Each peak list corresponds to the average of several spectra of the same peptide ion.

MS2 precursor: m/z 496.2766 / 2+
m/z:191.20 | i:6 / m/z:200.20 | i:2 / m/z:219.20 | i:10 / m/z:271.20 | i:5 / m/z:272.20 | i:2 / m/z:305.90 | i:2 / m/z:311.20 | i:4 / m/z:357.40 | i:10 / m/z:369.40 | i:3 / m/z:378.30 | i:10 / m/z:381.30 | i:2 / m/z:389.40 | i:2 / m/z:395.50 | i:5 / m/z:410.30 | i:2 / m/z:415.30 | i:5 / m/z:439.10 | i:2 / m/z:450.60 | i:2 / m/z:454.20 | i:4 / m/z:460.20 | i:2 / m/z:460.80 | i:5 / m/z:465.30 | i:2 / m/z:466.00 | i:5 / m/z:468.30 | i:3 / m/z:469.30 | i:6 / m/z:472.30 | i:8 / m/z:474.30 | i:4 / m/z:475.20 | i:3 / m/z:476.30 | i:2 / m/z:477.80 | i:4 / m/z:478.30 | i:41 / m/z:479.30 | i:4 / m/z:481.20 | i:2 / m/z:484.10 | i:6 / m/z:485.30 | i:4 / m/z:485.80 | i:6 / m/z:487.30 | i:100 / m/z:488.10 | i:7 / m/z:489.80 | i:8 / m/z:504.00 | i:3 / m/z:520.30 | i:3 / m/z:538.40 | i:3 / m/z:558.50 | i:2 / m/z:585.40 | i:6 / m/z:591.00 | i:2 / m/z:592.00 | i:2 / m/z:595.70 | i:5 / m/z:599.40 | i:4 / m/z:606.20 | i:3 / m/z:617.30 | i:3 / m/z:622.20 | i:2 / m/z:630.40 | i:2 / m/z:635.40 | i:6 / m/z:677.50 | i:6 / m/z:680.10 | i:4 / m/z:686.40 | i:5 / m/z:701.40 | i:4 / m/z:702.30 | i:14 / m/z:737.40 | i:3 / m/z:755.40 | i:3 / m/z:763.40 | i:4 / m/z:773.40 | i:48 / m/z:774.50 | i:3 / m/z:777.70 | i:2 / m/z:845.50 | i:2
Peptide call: FASTLDPIK
Probability: 99%
Mods: none | Bond coverage: 6 of 8 | Source protein: Uncharacterized transcriptional regulatory protein C3C7.04 (SPAC3C7.04, O14130) | Residues whose order the peaks leave open: F1-A2, P7-I8
Ion assignments:
  191.20 a2
  219.20 b2
  357.40 y3
  378.30 y7-H2O^2+
  472.30 y4
  487.30 p-H2O^2+
  520.30 b5
  585.40 y5
  617.30 b6-H2O
  635.40 b6
  686.40 y6
  773.40 y7
  774.50 y7 isotope
  845.50 b8

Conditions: The sample material stems from Schizosaccharomyces pombe. The peptide ions were fragmented by CID. Fragment tolerance: 0.5 m/z.